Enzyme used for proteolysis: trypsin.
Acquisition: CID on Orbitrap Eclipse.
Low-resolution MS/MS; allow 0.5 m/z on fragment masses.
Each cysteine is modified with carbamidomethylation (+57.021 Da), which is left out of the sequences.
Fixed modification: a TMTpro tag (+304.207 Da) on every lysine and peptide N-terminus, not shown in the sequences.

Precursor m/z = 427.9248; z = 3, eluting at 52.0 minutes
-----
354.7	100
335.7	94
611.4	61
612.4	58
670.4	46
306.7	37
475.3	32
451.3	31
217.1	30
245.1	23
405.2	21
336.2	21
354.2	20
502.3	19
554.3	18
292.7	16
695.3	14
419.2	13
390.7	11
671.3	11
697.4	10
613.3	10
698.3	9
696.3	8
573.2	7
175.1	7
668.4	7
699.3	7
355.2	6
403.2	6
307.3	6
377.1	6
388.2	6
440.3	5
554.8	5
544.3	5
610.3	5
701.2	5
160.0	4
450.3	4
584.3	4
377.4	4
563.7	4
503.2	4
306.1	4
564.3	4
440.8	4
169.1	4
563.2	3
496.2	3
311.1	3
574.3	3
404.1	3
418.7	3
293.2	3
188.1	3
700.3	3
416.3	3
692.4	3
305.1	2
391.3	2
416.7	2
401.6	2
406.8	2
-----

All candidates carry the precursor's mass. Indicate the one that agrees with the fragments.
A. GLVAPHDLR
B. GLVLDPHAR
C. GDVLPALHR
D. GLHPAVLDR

D, that is, GLHPAVLDR. Matching b and y ions: 8 for A, 6 for B, 5 for C and 14 for D.

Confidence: firm
Peaks accounted for: y6 2+ 335.7 | y6 670.4 | b3 2+ 306.7 | b2 475.3 | y4 502.3 | b8 2+ 554.3 | b5 2+ 390.7 | y6 isotope 671.3 | y5 573.2 | y1 175.1 | y3 403.2 | b6 2+ 440.3 | a3 584.3 | y4 isotope 503.2 | y5 isotope 574.3